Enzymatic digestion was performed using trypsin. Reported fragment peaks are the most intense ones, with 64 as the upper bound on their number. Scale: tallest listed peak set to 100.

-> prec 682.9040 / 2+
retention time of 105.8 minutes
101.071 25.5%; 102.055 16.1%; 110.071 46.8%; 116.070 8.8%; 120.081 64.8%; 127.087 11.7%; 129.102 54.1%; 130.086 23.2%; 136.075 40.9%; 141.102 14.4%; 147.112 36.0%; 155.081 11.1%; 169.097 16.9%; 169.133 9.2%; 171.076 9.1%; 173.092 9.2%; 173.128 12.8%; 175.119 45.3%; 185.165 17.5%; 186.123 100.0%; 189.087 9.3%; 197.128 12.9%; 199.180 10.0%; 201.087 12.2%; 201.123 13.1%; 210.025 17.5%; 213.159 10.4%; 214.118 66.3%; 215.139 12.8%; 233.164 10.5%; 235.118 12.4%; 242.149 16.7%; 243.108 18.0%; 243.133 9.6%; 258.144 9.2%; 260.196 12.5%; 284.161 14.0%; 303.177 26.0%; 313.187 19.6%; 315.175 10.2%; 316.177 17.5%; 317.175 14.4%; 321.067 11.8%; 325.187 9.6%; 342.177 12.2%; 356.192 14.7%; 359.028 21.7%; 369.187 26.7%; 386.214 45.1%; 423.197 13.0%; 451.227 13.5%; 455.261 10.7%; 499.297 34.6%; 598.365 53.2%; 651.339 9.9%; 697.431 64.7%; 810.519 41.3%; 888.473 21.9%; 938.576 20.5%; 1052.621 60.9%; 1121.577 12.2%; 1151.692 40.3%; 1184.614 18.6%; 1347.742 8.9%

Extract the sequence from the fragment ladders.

The precursor sits at m/z 682.9040 with charge 2+, so the neutral mass is 1363.793 Da.

y ions read from the C-terminal end; the starting point is water plus a proton (19.018):
y1 175.119: +156.101 = R
y3 386.214: +211.095 = possibly N + P
y4 499.297: +113.083 = L/I
y5 598.365: +99.068 = V
y6 697.431: +99.066 = V
y7 810.519: +113.088 = L/I
y8 938.576: +128.057 = Q
y9 1052.621: +114.045 = N
y10 1151.692: +99.071 = V
Subtracting the last y ion from MH+: 213.11 = possibly G + R, or N + V

b ions: N-terminus first, starting mass one proton (1.007):
b2 214.118: +213.111 = possibly G + R, or N + V
b3 313.187: +99.069 = V

From these steps alone: {213.111}VNQLVVL{211.095}R. Read L as L or I.

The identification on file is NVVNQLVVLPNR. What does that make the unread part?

NV weighs 213.111, for the gap of 213.111.
PN weighs 211.096, for the gap of 211.095.
Whole peptide: calculated 1363.794 Da, measured 1363.793.

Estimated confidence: confident, 99%
Matched peaks: 101.071 is imm Q, 175.119 is y1, 185.165 is int(LV-CO), 186.123 is a2, 213.159 is int(LV), 214.118 is b2, 242.149 is int(QL), 243.108 is int(NQ), 313.187 is b3, 325.187 is int(LPN), 342.177 is int(VNQ), 356.192 is int(NQL), 369.187 is y3-NH3, 386.214 is y3, 455.261 is int(VNQL), 499.297 is y4, 598.365 is y5, 651.339 is b6-NH3, 697.431 is y6, 810.519 is y7, 938.576 is y8, 1052.621 is y9, 1151.692 is y10